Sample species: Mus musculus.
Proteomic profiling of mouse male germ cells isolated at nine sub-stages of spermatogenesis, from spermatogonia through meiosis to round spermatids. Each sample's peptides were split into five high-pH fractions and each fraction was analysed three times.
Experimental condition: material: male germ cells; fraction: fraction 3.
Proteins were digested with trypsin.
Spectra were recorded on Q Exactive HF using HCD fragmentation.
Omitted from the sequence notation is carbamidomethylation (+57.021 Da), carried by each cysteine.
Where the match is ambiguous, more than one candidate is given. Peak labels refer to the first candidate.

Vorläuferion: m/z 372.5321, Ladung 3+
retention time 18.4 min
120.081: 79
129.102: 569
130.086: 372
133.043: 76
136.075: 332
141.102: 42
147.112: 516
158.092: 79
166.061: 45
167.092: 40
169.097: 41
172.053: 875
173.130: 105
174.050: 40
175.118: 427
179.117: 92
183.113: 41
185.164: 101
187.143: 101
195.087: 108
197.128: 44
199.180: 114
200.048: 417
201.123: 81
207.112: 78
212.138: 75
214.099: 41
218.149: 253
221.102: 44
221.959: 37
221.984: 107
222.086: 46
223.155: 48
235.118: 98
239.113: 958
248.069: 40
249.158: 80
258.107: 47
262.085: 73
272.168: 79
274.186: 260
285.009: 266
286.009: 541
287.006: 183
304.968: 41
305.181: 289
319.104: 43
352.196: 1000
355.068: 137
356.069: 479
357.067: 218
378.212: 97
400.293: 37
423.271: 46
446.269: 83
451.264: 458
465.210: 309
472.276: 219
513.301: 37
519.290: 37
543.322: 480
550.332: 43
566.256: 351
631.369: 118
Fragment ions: y1 +K at 147.112, y2 +A at 218.149, y3 +S at 305.181, y4 +C at 465.210, y5 +T at 566.256, b2 +TH at 239.113, b3 +I at 352.196, b4 +V at 451.264, b5 +V at 550.332, y1-H2O at 129.102, y1-NH3 at 130.086, y2-NH3 at 201.123, b2-H2O at 221.102, a4 at 423.271, int(CSA) at 319.104, immonium C(cam) at 133.043
Candidate peptides:
1) THIVVTCSAK - 0.99
Matched intensity: 43% | Cleavages seen: 8 of 9 | Protein's organism: Mus musculus | Precursor neutral mass: 1114.574 Da | Residues the ladder does not order: T1-H2